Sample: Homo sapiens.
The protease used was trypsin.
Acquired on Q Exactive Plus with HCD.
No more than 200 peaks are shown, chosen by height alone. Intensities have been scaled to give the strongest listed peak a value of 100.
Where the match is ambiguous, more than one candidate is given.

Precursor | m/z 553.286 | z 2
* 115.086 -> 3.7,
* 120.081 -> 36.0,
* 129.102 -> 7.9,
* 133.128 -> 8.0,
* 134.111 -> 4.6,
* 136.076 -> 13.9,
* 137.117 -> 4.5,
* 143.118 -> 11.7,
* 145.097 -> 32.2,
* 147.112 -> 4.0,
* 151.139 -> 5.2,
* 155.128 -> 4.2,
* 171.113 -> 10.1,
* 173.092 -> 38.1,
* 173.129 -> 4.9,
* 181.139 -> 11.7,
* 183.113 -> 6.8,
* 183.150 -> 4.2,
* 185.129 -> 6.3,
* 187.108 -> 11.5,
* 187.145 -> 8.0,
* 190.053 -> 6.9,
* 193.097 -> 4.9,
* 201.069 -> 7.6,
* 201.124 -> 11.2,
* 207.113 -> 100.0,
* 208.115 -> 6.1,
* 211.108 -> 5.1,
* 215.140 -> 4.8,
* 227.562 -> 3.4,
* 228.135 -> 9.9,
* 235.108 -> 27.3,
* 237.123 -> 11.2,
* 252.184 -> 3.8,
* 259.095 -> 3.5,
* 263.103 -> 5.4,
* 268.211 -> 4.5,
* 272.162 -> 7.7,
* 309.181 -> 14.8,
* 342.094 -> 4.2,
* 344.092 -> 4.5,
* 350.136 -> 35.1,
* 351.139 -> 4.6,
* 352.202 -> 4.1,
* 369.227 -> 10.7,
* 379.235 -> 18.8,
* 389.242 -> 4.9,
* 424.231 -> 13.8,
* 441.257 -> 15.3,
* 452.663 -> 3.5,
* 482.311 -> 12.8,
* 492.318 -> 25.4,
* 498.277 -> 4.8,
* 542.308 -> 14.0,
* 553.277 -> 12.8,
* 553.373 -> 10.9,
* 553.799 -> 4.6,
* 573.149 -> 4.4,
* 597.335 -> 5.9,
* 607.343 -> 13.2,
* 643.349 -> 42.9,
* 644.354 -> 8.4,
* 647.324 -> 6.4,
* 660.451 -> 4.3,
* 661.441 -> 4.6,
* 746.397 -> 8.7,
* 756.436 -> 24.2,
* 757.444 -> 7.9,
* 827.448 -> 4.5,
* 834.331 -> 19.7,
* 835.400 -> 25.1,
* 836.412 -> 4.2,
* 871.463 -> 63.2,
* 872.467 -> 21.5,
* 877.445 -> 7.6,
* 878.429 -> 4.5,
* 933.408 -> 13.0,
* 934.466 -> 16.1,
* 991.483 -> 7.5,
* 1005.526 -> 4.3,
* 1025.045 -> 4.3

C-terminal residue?
R (arginine).

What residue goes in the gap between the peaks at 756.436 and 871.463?
With a residue mass of 115.027, aspartate (D) matches the gap of 115.027.

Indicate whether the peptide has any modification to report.
Yes, it has a heavy SILAC label on R9.

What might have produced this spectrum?
SFDLTTPYR(+6) (0.99)

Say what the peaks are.
181.139	y1 +R(+6)
441.257	y3 +PY
542.308	y4 +T
643.349	y5 +T
756.436	y6 +L
871.463	y7 +D
235.108	b2 +SF
350.136	b3 +D
424.231	y3-NH3
207.113	a2
187.145	int(LT-CO)
215.140	int(LT)
263.103	int(FD)
120.081	immonium F
136.076	immonium Y
208.115	a2 isotope
351.139	b3 isotope
644.354	y5 isotope
757.444	y6 isotope
872.467	y7 isotope

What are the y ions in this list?
y1, y3, y4, y5, y6 and y7.

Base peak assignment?
The identity of the m/z 207.113 peak is a2: the first 2 residues (SF), charge 1+, minus CO.

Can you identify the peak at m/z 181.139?
m/z: 181.139 | Ion: y1 | Description: the last residue (R), charge 1+

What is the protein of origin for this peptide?
Arf-GAP with Rho-GAP domain, ANK repeat and PH domain-containing protein 1 (ARAP1, Q96P48), residues 497 to 505.